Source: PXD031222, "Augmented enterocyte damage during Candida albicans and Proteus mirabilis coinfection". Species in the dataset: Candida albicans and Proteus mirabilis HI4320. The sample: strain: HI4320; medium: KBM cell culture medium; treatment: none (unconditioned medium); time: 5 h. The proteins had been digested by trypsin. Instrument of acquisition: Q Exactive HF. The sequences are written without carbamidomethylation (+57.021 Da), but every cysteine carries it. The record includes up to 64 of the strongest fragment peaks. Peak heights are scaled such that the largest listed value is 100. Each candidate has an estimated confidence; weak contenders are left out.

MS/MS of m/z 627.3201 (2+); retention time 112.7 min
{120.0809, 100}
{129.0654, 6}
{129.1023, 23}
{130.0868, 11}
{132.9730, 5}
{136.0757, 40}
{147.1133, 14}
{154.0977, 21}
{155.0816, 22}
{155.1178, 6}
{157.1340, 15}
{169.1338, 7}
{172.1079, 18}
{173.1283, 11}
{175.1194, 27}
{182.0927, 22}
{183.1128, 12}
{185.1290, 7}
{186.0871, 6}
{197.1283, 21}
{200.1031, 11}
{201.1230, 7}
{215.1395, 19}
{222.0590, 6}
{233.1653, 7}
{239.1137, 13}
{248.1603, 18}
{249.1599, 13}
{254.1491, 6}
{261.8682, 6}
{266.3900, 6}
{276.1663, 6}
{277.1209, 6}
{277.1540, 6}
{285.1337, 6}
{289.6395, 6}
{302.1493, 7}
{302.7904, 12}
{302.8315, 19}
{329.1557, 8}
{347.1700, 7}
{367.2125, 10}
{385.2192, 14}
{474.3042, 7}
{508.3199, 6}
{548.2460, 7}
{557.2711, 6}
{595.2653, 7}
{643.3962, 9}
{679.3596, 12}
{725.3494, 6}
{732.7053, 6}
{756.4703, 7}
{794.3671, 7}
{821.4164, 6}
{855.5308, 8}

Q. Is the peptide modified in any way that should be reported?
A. No modifications to list.

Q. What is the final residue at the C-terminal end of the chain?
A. K = lysine.

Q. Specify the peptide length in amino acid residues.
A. 10 residues in total.

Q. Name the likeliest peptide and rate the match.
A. QAFLDFFHTK
Probability correct: 0.99
Also possible: none in contention

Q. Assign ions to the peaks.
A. 147.11 [y1] | 248.16 [y2] | 385.22 [y3] | 679.36 [y5] | 200.10 [b2] | 347.17 [b3] | 129.10 [y1-H2O] | 130.09 [y1-NH3] | 367.21 [y3-H2O] | 182.09 [b2-H2O] | 329.16 [b3-H2O] | 557.27 [b5-H2O] | 172.11 [a2] | 120.08 [imm F]

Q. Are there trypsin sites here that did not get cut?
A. No missed sites.